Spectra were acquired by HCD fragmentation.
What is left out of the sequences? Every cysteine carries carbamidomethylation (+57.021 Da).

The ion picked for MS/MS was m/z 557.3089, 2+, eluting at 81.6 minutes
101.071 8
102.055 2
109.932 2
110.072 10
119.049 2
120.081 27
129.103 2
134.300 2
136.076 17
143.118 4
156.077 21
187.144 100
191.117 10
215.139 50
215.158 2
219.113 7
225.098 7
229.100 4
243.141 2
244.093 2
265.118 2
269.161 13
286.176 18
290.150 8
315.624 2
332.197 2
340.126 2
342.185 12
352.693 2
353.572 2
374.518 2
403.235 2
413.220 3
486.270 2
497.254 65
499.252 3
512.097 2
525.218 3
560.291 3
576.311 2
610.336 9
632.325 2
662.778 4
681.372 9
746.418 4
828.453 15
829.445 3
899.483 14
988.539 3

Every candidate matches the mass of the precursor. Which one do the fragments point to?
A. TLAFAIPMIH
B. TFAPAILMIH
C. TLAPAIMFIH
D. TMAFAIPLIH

A; TLAFAIPMIH.

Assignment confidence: very strong
Matched peaks:
110.072 immonium H
120.081 immonium F
156.077 y(1)
187.144 a(2)
191.117 int. AF-CO
215.139 b(2)
219.113 int. AF
229.100 int. PM
269.161 y(2)
286.176 b(3)
290.150 int. AFA
332.197 int. LAF
342.185 int. IPM
403.235 int. LAFA
413.220 int. AIPM
486.270 b(5)-H2O
497.254 y(4)
610.336 y(5)
681.372 y(6)
828.453 y(7)
899.483 y(8)